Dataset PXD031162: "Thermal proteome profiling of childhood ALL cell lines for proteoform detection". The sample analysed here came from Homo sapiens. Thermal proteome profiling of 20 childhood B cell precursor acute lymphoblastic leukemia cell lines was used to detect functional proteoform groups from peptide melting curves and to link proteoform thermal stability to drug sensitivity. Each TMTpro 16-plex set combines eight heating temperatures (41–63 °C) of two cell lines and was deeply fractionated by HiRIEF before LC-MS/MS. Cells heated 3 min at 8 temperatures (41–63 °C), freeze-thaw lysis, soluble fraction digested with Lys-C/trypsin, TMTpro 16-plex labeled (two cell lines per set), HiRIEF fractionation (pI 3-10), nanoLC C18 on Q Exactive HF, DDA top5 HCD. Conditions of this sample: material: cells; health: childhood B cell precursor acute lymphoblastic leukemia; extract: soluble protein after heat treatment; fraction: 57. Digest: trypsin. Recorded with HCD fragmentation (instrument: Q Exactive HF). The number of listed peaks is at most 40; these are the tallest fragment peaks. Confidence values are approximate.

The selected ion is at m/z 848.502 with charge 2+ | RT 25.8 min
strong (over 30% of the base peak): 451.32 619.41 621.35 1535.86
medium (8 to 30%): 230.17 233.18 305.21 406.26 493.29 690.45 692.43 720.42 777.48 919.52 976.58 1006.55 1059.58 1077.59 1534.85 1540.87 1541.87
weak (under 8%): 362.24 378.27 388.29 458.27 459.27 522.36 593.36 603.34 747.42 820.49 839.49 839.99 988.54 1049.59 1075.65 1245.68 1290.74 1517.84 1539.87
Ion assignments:
| m/z | ion |
|---|---|
| 451.32 | y1 +K[+304.2071] |
| 522.36 | y2 +A |
| 619.41 | y3 +P |
| 690.45 | y4 +A |
| 777.48 | y5 +S |
| 976.58 | y8 +GAA |
| 1075.65 | y9 +V |
| 1290.74 | y11 +SQ |
| 406.26 | b1 +[+304.2071]-T |
| 493.29 | b2 +S |
| 621.35 | b3 +Q |
| 720.42 | b4 +V |
| 919.52 | b7 +GAA |
| 1006.55 | b8 +S |
| 1077.59 | b9 +A |
| 1245.68 | b11 +PA |
| 603.34 | b3-H2O |
| 988.54 | b8-H2O |
| 1059.58 | b9-H2O |
| 378.27 | a1 |
| 593.36 | a3 |
| 692.43 | a4 |
| 1049.59 | a9 |
| 839.49 | p-H2O^2+ |
| 839.99 | p-NH3^2+ |
| 305.21 | cleaved tag |
Sequence: [+304.2071]-TSQVGAASAPAK[+304.2071] - 99%
PTMs: a TMTpro tag on the N-terminus and a TMTpro tag on K12
Theoretical neutral mass: 1694.9812 Da
Organism: Homo sapiens
Precursor neutral mass: 1694.989 Da
Residues whose order the peaks leave open: G5-A7